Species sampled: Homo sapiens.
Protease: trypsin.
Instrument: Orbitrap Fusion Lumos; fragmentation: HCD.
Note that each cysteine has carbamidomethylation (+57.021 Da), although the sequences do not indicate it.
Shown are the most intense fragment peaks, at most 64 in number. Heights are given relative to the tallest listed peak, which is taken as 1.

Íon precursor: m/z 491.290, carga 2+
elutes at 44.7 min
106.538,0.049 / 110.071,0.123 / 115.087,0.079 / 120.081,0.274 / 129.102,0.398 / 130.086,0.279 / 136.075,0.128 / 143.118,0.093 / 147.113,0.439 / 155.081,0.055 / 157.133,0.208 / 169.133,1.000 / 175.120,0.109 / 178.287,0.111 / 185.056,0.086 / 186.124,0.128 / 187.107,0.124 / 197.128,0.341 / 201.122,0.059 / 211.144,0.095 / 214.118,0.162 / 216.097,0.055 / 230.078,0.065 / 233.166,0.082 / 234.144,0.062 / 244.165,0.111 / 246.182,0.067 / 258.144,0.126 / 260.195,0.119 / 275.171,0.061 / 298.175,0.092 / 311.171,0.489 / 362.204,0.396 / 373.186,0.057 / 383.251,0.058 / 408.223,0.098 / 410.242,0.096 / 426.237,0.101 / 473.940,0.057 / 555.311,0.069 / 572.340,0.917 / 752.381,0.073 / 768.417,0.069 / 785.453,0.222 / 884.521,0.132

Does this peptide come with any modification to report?
No reportable modification.

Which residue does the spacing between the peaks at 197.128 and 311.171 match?
They sit 114.043 apart, and that matches asparagine (N) (residue mass 114.043).

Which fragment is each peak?
y1 +K 147.113
y2 +Q 275.171
y3 +S 362.204
y5 +PI 572.340
y7 +NV 785.453
y8 +V 884.521
b2 +PV 197.128
b3 +N 311.171
b4 +V 410.242
y1-H2O 129.102
y1-NH3 130.086
y2-NH3 258.144
y5-NH3 555.311
a2 169.133
int. VN-CO 186.124
int. IS 201.122
int. PI 211.144
int. VN 214.118
int. SQ 216.097
int. PIS 298.175
int. PISQ 426.237

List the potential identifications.
PVNVPISQK
How sure: secure